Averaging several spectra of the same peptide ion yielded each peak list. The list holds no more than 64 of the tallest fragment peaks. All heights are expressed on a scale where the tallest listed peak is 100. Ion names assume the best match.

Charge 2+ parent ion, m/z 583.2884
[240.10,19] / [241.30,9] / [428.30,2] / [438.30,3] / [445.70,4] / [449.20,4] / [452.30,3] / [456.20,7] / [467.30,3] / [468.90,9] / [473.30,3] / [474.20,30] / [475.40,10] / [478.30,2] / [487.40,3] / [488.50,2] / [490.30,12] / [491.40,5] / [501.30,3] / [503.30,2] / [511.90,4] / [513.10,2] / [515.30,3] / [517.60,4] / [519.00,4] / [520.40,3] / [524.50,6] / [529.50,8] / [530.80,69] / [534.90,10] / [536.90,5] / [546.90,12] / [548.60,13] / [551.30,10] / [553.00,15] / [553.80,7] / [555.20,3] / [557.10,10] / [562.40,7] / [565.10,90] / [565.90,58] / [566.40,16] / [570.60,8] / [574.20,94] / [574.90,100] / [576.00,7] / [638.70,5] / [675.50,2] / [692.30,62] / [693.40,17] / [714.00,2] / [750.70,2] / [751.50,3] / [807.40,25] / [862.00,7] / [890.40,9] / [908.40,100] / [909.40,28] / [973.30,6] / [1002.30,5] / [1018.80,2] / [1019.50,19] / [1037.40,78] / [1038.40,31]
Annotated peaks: 908.40 [y8]; 574.20 [prec-H2O(2+)]; 1037.40 [y9]; 692.30 [y6]; 1038.40 [y9 M+1]; 474.20 [b4]; 909.40 [y8 M+1]; 807.40 [y7]; 240.10 [b2-H2O]; 1019.50 [y9-H2O]; 693.40 [y6 M+1]; 490.30 [y4]; 475.40 [b4 M+1]; 890.40 [y8-H2O]; 456.20 [b4-H2O]; 491.40 [y4 M+1]; 473.30 [y4-NH3]
Proposed sequence: KETDTTSVER
How sure: 99%
Elemental formula: C46H80N14O21
Monoisotopic mass: 1164.5622 Da
Cleavages seen: 5 of 9
From protein: Heat shock protein 78, mitochondrial (hsp78, O74402)

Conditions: The sample was prepared from Schizosaccharomyces pombe. Frag. method: CID. Fragment masses are of low resolution, good to about 0.5 m/z.